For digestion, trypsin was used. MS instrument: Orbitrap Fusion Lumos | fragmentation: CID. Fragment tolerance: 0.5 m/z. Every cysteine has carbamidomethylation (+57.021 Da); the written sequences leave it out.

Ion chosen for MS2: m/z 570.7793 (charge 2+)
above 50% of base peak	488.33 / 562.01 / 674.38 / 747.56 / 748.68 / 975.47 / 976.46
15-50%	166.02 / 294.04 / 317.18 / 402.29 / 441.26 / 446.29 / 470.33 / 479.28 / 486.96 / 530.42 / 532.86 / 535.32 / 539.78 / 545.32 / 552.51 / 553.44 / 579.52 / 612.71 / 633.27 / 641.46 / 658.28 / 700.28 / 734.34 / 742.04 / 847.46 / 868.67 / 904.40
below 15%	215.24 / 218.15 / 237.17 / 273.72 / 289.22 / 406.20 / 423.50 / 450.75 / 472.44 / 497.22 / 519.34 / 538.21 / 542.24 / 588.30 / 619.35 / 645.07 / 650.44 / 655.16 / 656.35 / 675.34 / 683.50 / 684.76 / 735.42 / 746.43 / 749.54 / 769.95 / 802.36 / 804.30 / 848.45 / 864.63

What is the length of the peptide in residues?
Length: 11 residues.

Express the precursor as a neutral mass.
1139.544 Da, obtained as 2 × (m/z − 1.00728).

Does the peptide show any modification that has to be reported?
Modifications to report: none.

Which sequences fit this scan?
HVGTFGTFGAF (confidence 99%)

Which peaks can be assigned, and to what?
166.02	y1
441.26	y4
746.43	y7
700.28	b7
975.47	b10
488.33	b10++
237.17	y2 or b2
294.04	y3 or b3
542.24	y5 or b5
847.46	y8 or b8
904.40	y9 or b9
562.01	precursor-H2O++
976.46	b10 iso1

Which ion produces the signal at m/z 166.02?
It is y1 at m/z 166.02: the last residue (F), charge 1+.